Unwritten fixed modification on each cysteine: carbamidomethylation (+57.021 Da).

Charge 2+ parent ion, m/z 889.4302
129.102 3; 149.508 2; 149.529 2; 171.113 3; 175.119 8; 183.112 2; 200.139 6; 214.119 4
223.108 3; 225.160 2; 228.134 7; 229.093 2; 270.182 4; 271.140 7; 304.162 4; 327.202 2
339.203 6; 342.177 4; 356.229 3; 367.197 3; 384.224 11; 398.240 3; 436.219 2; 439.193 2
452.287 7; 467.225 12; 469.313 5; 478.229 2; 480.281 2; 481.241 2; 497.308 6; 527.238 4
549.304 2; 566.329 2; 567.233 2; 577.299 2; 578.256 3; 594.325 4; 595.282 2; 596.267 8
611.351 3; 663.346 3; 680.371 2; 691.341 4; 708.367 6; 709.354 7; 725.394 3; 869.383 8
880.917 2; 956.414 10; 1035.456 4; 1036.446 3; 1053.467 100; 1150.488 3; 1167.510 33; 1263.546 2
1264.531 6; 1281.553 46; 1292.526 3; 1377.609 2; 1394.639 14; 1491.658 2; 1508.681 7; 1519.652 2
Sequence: LGVNLNNPSCLEYER 99%
Modifications: only the fixed ones
Mass error: -0.4 ppm
Share of listed intensity explained: 87%
Backbone bonds with an ion: 13 of 14
Residues whose order the peaks leave open: L1-G2
Identified fragments:
y1: 175.119
y2: 304.162
y3: 467.225
y4: 596.267
y5: 709.354
y6: 869.383
y7: 956.414
y8: 1053.467
y8++: 527.238
y9: 1167.510
y10: 1281.553
y11: 1394.639
y12: 1508.681
b2: 171.113
b3: 270.182
b4: 384.224
b5: 497.308
b6: 611.351
b7: 725.394
y4-H2O: 578.256
y5-H2O: 691.341
y8-H2O: 1035.456
y8-NH3: 1036.446
y9-NH3: 1150.488
y10-H2O: 1263.546
y10-NH3: 1264.531
y11-NH3: 1377.609
y12-NH3: 1491.658
b4-NH3: 367.197
b5-NH3: 480.281
b6-NH3: 594.325
b7-NH3: 708.367
a4: 356.229
a5: 469.313
p-NH3++: 880.917
internal NL-CO: 200.139
internal VN: 214.119
internal NL: 228.134
internal NN: 229.093
internal GVN: 271.140
internal VNL: 327.202
internal NLN: 342.177

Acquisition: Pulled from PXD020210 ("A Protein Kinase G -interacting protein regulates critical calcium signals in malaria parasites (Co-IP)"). The sample is from Plasmodium berghei anka. The study looks for proteins that bind the cGMP-dependent protein kinase (PKG) in malaria parasites, and how its partner ICM1 controls calcium signals. Anti-HA co-immunoprecipitations from HA-tagged PKG or ICM1 parasites, with or without the PKG inhibitor Compound A, were compared with immunoprecipitations from untagged wild type non-activated gametocytes. This dataset holds two Plasmodium berghei gametocyte runs, probably one negative control and one tagged immunoprecipitation. Formaldehyde-fixed gametocytes lysed in RIPA buffer; anti-HA magnetic bead immunoprecipitation; on-bead reduction, alkylation and trypsin digestion; C18 desalting; nanoLC-ESI-MS/MS DDA on a Q Exactive Plus or Orbitrap Fusion Lumos, 90 min gradient. Sample conditions: strain: ANKA; material: gametocytes; extract: anti-HA co-immunoprecipitation.